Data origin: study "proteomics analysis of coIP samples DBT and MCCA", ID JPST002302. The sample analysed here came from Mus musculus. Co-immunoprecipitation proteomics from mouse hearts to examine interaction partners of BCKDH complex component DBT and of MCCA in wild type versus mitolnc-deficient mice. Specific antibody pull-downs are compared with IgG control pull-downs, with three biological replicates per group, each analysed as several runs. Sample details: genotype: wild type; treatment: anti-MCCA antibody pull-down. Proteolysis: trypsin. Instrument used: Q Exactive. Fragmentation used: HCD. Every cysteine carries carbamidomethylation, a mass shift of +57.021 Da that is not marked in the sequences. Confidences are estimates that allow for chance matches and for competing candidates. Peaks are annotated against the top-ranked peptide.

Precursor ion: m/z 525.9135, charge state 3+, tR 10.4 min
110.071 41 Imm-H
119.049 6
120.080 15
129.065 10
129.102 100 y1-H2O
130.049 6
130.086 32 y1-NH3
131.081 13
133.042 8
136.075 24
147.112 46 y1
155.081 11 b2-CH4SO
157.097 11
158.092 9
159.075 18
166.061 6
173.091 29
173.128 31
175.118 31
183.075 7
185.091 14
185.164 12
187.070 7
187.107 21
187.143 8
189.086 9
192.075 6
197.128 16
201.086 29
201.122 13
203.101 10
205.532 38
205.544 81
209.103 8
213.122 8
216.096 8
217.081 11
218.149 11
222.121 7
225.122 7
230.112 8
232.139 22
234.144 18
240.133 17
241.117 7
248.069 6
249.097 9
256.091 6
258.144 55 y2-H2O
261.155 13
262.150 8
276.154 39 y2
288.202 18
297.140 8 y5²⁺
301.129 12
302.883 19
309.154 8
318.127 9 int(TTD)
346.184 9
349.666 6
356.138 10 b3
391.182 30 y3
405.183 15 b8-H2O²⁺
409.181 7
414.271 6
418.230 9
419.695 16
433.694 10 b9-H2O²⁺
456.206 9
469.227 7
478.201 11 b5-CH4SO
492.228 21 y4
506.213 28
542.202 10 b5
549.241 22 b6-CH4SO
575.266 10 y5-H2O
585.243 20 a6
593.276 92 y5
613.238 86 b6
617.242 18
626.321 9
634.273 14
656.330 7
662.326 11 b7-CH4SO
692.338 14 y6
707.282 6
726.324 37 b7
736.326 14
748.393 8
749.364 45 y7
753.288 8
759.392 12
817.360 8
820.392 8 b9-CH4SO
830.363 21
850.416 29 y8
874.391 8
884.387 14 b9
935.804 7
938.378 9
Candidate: M(ox)AHEGALTGVTTDQ(deam)K (firm)
PTMs: oxidation on M1 and deamidation on Q14; Bond coverage: 11 of 14; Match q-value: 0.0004; Protein: Titin (Ttn, A2ASS6); Residues: 1828-1842; Protein's organism: Mus musculus; Neutral mass: 1574.719 Da